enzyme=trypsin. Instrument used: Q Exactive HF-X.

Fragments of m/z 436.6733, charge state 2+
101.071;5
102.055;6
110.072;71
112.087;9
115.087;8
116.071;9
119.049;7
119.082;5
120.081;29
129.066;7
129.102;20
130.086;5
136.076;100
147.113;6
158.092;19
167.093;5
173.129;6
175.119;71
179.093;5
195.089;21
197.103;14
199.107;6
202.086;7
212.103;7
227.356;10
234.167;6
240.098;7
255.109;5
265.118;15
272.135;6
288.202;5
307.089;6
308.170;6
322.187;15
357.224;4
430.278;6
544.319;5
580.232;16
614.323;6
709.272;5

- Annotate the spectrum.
  175.119 is y1 +R, 580.232 is y5, 709.272 is y6 +E, 158.092 is y1-17, 272.135 is y2-17, 265.118 is a2, 102.055 is immonium E, 112.087 is immonium R-17, 136.076 is immonium Y

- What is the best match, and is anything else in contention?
  YEAAC(mmts)NR
Confidence: 0.95
Other contenders: none found

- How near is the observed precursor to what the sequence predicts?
  Error +0.4 ppm vs. calculated m/z 436.6731.

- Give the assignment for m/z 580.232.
  Peak at m/z 580.232, assigned y5: the last 5 residues (AACNR), charge 1+.

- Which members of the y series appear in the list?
  y1, y5 and y6.

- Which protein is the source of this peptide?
  Integrin-linked kinase-associated serine/threonine phosphatase 2C (ILKAP, Q9H0C8), residues 363 to 369.